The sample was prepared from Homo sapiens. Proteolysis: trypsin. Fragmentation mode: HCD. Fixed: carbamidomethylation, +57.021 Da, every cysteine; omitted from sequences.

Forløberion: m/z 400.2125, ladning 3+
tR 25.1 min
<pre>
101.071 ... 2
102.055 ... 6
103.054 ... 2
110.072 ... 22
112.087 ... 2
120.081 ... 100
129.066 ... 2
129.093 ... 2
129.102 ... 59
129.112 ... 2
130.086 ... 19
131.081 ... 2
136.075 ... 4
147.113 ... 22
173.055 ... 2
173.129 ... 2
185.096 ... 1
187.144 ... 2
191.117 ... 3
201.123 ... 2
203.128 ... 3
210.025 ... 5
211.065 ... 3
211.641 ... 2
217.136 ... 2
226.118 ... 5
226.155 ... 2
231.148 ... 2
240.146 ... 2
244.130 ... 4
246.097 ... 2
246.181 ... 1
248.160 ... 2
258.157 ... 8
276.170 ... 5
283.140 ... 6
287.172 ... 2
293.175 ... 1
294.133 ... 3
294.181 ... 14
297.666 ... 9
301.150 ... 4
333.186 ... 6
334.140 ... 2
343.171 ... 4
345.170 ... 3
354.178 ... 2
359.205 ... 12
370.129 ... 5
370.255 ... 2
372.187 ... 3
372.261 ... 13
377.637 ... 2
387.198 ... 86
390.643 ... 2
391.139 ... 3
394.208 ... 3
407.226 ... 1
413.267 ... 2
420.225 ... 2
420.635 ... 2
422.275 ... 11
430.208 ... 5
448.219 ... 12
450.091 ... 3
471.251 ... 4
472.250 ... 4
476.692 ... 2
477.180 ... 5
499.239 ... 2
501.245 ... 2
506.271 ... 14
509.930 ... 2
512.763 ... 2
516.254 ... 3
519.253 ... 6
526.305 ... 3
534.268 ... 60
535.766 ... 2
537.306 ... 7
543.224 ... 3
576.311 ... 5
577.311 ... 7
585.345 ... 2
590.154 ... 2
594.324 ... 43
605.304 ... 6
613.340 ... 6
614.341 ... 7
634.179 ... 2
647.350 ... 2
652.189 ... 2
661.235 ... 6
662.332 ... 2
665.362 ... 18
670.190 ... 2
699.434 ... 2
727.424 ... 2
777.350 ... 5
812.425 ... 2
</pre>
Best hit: RTEFAGDKFK
Confidence: 99%
Modifications: none | Molecular formula: C54H83N15O16 | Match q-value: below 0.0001 | From protein: Mitochondrial import inner membrane translocase subunit TIM44 (TIMM44, O43615) | Position in protein: 210-219 | Protein's organism: Homo sapiens
Annotation: 120.081 (imm. F), 387.198 (b3), 534.268 (b4), 129.102 (y1-H2O), 594.324 (y5), 147.113 (y1), 130.086 (y1-NH3), 665.362 (y6), 294.181 (y2), 506.271 (a4), 448.219 (int GDKF), 359.205 (a3), 422.275 (y3), 297.666 (y5^2), 258.157 (b2), 577.311 (a5), 537.306 (y4), 333.186 (y6^2), 605.304 (b5), 102.055 (imm. E), 777.350 (b7), 276.170 (y2-H2O), 576.311 (y5-H2O), 301.150 (int GDK), 244.130 (int DK), 394.208 (prec-H2O^3), 516.254 (b4-H2O), 372.187 (int AGDK), 203.128 (y3-NH3^2), 173.055 (int GD), 129.066 (int AG), 101.071 (int AG-CO), 112.087 (imm. R-NH3), 812.425 (y7), 129.112 (a1), 211.641 (y3^2), 662.332 (b6), 240.146 (b2-H2O), 512.763 (y9-H2O^2), 647.350 (y6-H2O), 185.096 (b3-H2O^2)